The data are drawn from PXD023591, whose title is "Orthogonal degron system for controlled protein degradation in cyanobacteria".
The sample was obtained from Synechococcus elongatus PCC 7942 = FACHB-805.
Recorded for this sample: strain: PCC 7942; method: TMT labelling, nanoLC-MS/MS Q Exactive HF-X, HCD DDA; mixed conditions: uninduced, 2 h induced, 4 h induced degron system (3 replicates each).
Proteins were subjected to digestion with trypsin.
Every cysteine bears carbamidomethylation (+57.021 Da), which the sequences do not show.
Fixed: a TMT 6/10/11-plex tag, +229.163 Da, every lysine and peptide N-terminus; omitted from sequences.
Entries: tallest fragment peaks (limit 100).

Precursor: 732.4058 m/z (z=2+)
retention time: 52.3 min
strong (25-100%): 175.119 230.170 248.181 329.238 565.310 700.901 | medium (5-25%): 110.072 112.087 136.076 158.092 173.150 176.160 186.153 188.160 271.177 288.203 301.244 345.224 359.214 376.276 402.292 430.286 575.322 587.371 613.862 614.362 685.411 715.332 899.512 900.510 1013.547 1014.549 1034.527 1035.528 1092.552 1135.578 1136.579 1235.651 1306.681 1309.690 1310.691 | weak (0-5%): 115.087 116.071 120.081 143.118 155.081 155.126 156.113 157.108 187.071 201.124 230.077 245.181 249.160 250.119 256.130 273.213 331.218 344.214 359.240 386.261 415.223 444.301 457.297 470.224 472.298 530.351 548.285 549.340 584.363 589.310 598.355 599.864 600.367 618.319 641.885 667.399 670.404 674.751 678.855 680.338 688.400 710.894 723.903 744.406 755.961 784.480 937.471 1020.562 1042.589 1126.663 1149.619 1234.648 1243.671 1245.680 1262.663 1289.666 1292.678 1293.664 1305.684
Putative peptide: VTPGTVDNYLR
Match confidence: 99%
Molecular formula: C62[13C]4H107N16[15N]O20
Mass error: -0.8 ppm
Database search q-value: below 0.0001
Protein: SynR (synR, Q31KD0)
Position in protein: 91-101
Protein's organism: Synechococcus elongatus
Observed mass: 1462.797 Da
Order not fixed by the main ion series: none
Labelled peaks: 230.170 (tag ion), 175.119 (y1), 329.238 (b1), 565.310 (y4), 136.076 (imm. Y), 301.244 (a1), 430.286 (b2), 1034.527 (y9), 271.177 (y2-NH3), 158.092 (y1-NH3), 900.510 (b7 13C), 899.512 (b7), 288.203 (y2), 112.087 (imm. R-NH3), 1135.578 (y10), 1013.547 (b8), 685.411 (b5), 402.292 (a2), 723.903 (precursor-NH3²⁺), 256.130 (internal TPG), 157.108 (y1-H2O), 937.471 (y8), 548.285 (y4-NH3), 470.224 (internal PGTVD), 784.480 (b6), 680.338 (y5), 667.399 (b5-H2O), 584.363 (b4)